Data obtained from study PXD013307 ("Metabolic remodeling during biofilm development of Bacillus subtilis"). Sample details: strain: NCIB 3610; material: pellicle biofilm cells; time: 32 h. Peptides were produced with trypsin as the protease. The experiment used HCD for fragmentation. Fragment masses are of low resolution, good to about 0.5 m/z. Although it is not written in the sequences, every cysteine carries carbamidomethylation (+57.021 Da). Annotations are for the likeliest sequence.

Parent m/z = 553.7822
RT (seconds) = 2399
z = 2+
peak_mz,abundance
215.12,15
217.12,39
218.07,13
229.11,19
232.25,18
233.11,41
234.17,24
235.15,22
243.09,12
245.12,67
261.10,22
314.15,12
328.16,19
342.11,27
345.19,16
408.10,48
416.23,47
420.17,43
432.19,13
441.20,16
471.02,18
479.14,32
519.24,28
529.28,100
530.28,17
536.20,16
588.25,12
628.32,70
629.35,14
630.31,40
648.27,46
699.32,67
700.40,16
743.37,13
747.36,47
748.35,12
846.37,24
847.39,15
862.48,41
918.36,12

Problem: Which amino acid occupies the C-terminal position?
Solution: K = lysine.

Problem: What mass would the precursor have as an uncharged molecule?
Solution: 1105.550 Da, from (m/z − 1.00728) × 2.

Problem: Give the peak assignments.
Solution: 420.17 = y3 | 519.24 = y4 | 648.27 = y5 | 747.36 = y6 | 846.37 = y7 | 261.10 = b2 | 588.25 = b5 | 217.12 = y2-NH3 | 243.09 = b2-H2O | 342.11 = b3-H2O | 441.20 = b4-H2O | 233.11 = a2 | 748.35 = y6 13C | 847.39 = y7 13C

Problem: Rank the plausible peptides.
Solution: EMVVEVWSK
Assignment confidence: 99%

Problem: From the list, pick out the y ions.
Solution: y3, y4, y5, y6 and y7.

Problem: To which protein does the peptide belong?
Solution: tRNA-2-methylthio-N(6)-dimethylallyladenosine synthase (miaB, O31778), residues 187 to 195.